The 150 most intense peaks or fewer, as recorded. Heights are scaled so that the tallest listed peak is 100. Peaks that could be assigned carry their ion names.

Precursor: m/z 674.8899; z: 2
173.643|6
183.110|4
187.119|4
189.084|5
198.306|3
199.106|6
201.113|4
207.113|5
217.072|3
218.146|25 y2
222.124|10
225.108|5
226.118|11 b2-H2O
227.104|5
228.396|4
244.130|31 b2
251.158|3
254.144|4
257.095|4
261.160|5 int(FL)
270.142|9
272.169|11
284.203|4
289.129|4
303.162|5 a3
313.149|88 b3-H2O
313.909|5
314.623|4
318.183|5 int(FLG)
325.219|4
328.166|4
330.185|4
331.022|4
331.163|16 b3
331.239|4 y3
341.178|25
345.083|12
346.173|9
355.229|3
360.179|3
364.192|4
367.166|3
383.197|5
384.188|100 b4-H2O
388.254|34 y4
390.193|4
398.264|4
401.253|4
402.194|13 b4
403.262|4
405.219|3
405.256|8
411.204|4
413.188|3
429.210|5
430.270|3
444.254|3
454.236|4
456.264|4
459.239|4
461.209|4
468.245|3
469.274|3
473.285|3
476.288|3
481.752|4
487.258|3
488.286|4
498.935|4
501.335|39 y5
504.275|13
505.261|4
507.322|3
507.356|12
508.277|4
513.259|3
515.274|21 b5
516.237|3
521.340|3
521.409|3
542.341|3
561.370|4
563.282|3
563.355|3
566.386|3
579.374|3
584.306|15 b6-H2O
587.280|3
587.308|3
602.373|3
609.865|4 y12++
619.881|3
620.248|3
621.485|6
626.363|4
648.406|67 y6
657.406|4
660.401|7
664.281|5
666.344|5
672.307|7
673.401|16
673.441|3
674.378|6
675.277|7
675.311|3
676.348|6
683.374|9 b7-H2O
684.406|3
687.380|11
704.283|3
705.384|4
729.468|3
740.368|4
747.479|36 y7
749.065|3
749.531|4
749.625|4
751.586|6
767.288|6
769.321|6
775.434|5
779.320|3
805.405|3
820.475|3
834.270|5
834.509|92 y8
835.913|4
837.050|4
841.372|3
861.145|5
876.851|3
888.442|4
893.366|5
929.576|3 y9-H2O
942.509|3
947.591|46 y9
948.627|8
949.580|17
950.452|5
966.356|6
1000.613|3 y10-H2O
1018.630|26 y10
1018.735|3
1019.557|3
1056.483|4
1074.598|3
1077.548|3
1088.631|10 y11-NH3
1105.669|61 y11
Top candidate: (carb)-SISALSVFLGLAK
How sure: 85%
Competing matches: none close
Chemical formula: C62H105N15O18
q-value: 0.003
From protein: Long-chain fatty acid transport protein 5 (Slc27a5, Q9ES38)
Location: 184-196
Taxon: Rattus norvegicus
Stretches of unproven order: A12-K13

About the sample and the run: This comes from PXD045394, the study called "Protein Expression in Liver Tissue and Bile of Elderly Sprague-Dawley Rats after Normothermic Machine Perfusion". Organism(s): Rattus norvegicus. The sample: strain: Sprague-Dawley; material: liver tissue. Proteins were digested with trypsin. The peptides were measured on impact II.